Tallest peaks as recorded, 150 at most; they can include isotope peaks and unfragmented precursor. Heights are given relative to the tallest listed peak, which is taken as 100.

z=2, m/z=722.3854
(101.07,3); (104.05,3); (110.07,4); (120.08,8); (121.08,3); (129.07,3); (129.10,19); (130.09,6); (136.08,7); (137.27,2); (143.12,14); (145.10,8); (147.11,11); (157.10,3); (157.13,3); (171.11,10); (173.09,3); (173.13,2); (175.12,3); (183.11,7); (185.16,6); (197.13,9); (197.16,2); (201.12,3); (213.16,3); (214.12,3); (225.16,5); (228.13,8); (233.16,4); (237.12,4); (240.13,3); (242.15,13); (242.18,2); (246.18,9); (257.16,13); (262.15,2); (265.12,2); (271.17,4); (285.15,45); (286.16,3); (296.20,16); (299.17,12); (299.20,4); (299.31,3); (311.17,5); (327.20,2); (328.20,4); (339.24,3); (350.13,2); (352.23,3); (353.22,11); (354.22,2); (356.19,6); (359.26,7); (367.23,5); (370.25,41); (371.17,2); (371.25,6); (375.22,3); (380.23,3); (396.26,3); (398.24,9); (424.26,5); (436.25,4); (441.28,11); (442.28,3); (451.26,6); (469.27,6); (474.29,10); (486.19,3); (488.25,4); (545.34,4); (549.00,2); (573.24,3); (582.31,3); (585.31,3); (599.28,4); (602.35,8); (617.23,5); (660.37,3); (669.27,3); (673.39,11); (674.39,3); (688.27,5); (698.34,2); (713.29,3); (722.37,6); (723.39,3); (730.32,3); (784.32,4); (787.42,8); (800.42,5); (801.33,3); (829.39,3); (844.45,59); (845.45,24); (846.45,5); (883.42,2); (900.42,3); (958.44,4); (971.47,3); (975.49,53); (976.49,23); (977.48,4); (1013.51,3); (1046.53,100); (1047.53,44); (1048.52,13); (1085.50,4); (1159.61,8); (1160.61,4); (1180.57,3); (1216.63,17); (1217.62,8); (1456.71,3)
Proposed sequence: AGVGIAMGNAQDIVK (very strong, 99%)
Mods: none
Elemental formula: C61H106N18O20S
Calculated mass: 1442.7551 Da
Error: +0.8 ppm
Explained intensity: 69%
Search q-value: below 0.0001
Protein match: Phosphoglycolate phosphatase (BATR1942_20735, A0ABM5M4H1)
Location: 211-225
Order taken from the database: A1-G2
Identified fragments:
a(2): 101.07
imm M: 104.05
b(2): 129.07
y(1)-H2O: 129.10
y(1)-NH3: 130.09
internal GI-CO: 143.12
y(1): 147.11
internal GV: 157.10
internal GI: 171.11
internal IV-CO: 185.16
internal IV: 213.16
internal GVG: 214.12
b(3): 228.13
internal GIA: 242.15
y(2): 246.18
a(4): 257.16
b(4): 285.15
b(4)+i: 286.16
internal GVGI: 327.20
y(3): 359.26
a(5): 370.25
internal GNAQ: 371.17
a(5)+i: 371.25
b(5)-H2O: 380.23
b(5): 398.24
a(6): 441.28
a(6)+i: 442.28
b(6)-H2O: 451.26
b(6): 469.27
y(4): 474.29
y(9)²⁺: 488.25
b(7)-H2O: 582.31
y(5): 602.35
y(6): 673.39
y(6)+i: 674.39
y(7): 787.42
y(8): 844.45
y(8)+i: 845.45
y(9): 975.49
y(9)+i: 976.49
y(10): 1046.53
y(10)+i: 1047.53
b(12): 1085.50
y(11): 1159.61
y(11)+i: 1160.61
b(13)-H2O: 1180.57
y(12): 1216.63

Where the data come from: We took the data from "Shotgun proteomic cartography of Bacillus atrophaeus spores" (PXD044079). The sample derives from Bacillus atrophaeus ATCC 9372. Protein digestion was performed with trypsin. Analysis was carried out on Q Exactive HF.